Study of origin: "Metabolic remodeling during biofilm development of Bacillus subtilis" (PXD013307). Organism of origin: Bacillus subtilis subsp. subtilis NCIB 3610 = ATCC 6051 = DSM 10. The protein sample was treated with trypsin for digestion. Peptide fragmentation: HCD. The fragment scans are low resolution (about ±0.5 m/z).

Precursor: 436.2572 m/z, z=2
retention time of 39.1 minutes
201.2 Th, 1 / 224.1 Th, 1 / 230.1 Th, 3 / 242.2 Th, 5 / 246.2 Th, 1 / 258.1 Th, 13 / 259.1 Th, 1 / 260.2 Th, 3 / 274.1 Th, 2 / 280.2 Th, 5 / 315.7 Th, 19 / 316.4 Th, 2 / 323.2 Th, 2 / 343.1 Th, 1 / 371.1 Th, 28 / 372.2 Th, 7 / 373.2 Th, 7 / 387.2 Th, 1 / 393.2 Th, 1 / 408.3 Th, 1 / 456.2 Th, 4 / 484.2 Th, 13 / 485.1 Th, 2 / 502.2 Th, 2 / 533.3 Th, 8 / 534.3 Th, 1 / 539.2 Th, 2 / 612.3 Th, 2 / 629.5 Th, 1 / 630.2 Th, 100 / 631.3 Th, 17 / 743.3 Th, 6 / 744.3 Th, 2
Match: GAIPC(cam)LLK
ID confidence: high, 99%
Close rivals: n/a
Chemical formula: C39H70N10O10S | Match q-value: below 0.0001 | Species: Bacillus subtilis | Measured neutral mass: 870.500 Da | Residues the ladder does not order: G1-A2, L7-K8
Peak identities: 260.2: y2 | 315.7: y5^2 | 373.2: y3 | 533.3: y4 | 534.3: y4 isotope | 630.2: y5 | 631.3: y5 isotope | 743.3: y6 | 744.3: y6 isotope